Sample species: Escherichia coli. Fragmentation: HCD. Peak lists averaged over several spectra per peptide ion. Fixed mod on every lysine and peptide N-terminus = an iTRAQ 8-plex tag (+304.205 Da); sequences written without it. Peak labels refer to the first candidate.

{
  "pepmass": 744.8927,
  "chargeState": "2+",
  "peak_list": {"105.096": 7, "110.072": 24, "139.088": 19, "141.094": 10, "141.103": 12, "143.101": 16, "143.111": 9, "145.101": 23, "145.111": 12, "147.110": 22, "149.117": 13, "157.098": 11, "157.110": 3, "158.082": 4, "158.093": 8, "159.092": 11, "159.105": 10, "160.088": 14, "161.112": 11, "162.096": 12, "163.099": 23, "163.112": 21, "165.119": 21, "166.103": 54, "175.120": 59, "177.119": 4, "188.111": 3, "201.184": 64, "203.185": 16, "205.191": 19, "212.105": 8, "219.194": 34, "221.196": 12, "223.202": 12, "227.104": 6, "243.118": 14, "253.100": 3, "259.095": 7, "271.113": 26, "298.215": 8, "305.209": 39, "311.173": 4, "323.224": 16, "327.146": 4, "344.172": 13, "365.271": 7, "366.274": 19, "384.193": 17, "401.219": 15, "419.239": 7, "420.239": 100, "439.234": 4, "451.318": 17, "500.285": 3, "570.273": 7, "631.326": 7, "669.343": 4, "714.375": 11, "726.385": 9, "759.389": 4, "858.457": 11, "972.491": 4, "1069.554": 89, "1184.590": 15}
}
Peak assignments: y1 at 175.120 | y3 at 401.219 | y4 at 500.285 | y6 at 759.389 | y8 at 972.491 | y9 at 1069.554 | b1 at 420.239 | b3 at 631.326 | b5 at 858.457 | y1-H2O at 157.110 | y1-NH3 at 158.093 | y3-NH3 at 384.193 | PNV internal at 311.173 | PNVQ internal at 439.234 | PNVQM internal at 570.273 | PNVQMV internal at 669.343 | tag ion at 305.209
Proposed sequence: DPNVQMVPER
How sure: 0.99
Alternatives: -
Modified residues: only the fixed ones | Calculated monoisotopic mass: 1487.7709 Da | Explained intensity: 35% | Protein match: Nitrite reductase (NADH) large subunit (nirB, P08201) | Residues: 817-826 | Protein's organism: Escherichia coli | Residues the ladder does not order: P8-E9